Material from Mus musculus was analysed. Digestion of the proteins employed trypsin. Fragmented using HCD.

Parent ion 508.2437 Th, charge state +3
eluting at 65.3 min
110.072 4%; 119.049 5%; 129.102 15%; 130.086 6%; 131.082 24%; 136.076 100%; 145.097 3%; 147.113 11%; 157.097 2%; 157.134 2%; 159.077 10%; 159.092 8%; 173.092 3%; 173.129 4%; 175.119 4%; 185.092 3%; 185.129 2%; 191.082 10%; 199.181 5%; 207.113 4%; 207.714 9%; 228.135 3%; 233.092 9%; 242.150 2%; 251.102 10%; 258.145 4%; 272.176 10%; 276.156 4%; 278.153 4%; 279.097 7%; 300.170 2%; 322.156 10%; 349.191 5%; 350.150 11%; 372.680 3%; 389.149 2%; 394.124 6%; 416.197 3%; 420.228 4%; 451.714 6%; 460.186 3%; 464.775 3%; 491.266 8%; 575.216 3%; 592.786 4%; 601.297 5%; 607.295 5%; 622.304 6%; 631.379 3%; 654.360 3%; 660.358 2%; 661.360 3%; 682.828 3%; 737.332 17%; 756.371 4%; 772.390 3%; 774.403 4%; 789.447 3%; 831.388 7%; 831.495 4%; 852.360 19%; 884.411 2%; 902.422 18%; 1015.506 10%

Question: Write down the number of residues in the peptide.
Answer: It contains 13 residues.

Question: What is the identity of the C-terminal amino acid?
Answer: Lysine, written K.

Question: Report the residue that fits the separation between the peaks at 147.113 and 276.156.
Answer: The peaks are 129.043 apart, matching glutamate (E) with residue mass 129.043.

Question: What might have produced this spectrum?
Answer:
1. SAYWIASHTTEEK, 99%

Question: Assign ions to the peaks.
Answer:
y1 147.113
y2 276.156
y5 607.295
y6(2+) 372.680
y7 831.388
y7(2+) 416.197
y8 902.422
y8(2+) 451.714
y9 1015.506
y10(2+) 601.297
y11(2+) 682.828
b2 159.077
y1-H2O 129.102
y1-NH3 130.086
y2-H2O 258.145
y8-H2O 884.411
y10-NH3(2+) 592.786
a2 131.082
internal-IA-CO 157.134
internal-IA 185.129
internal-WI-CO 272.176
internal-WI 300.170
internal-YW-CO 322.156
internal-YW 350.150
imm. H 110.072
imm. Y 136.076
imm. W 159.092